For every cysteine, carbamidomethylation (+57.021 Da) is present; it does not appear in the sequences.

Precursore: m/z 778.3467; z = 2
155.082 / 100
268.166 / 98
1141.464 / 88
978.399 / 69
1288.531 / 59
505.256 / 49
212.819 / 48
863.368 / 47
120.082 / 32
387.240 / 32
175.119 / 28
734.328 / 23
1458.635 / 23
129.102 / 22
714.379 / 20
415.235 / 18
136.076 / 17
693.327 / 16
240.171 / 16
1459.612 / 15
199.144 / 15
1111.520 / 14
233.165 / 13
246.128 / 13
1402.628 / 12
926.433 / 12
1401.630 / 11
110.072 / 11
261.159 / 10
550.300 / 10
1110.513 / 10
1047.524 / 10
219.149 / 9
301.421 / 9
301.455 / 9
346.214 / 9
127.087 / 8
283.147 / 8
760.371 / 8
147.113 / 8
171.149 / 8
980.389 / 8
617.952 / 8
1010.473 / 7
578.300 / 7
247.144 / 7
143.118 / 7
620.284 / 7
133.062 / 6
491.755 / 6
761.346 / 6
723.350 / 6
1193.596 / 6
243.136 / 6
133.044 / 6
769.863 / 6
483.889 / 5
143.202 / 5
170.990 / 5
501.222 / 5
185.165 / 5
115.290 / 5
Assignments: [(175.119, "y1 +R"), (505.256, "y4 +GCI"), (620.284, "y5 +D"), (734.328, "y6 +N"), (863.368, "y7 +E"), (978.399, "y8 +D"), (1141.464, "y9 +Y"), (1288.531, "y10 +F"), (1458.635, "y12 +GL"), (155.082, "b2 +PG"), (268.166, "b3 +L"), (415.235, "b4 +F"), (578.300, "b5 +Y"), (693.327, "b6 +D"), (127.087, "a2"), (240.171, "a3"), (387.240, "a4"), (550.300, "a5"), (233.165, "LF-CO internal"), (261.159, "LF internal"), (120.082, "imm(F)"), (133.044, "imm(C(cam))"), (136.076, "imm(Y)")]
Peptide: PGLFYDENDGCIR
Confidence in the match: 0.99
Alternative assignments: none in contention
Mods: only the fixed ones
Calculated monoisotopic mass: 1554.6773 Da
From protein: Mucin 13b, cell surface-associated (muc13b, E7F116)
Measured neutral mass: 1554.679 Da
Order taken from the database: G10-I12

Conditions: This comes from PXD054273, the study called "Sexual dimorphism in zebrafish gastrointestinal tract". Sample origin: Danio rerio. Conditions of this sample: material: gastrointestinal tract. Proteins were proteolysed with trypsin. Data were collected with HCD fragmentation on Q Exactive HF.